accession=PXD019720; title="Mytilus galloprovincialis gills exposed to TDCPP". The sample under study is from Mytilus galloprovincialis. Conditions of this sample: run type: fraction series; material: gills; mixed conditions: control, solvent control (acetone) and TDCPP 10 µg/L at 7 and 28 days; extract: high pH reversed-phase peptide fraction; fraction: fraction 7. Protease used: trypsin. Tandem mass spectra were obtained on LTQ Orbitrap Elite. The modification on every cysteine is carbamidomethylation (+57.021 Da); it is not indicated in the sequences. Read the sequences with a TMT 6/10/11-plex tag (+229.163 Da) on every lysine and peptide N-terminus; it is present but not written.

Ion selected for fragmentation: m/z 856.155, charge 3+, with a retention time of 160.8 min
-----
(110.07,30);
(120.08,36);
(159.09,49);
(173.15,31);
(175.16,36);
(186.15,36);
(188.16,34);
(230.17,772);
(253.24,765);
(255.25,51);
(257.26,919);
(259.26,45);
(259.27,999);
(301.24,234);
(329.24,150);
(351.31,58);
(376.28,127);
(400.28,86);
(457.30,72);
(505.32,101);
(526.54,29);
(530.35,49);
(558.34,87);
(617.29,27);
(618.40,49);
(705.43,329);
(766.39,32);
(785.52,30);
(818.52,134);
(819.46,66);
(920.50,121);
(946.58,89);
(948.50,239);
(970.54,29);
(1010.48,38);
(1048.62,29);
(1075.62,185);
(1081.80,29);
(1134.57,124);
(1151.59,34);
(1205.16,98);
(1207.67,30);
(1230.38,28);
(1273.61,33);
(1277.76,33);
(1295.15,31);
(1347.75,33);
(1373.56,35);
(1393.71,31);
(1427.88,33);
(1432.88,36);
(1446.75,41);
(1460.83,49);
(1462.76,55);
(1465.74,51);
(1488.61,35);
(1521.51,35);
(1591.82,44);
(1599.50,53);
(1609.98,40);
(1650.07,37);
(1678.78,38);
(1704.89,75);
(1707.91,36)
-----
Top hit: VAGTFNEWKEQISLEK
Posterior probability: 0.99
Next best: none found
Mods: only the fixed ones; Formula: C109[13C]12H191N24[15N]3O33; Calculated mass: 2565.4411 Da; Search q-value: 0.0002; From protein: 5'-AMP-activated protein kinase subunit beta-1 (MGAL_10B085667, A0A8B6BQ82); Protein's organism: Mytilus galloprovincialis; Order taken from the database: F5-N6
What each peak is: 376.28 y(1); 505.32 y(2); 618.40 y(3); 705.43 y(4); 818.52 y(5); 946.58 y(6); 1075.62 y(7); 1432.88 y(8); 329.24 b(1); 400.28 b(2); 457.30 b(3); 558.34 b(4); 819.46 b(6); 948.50 b(7); 1134.57 b(8); 301.24 a(1); 530.35 a(4); 120.08 Imm-F; 159.09 Imm-W; 230.17 intact tag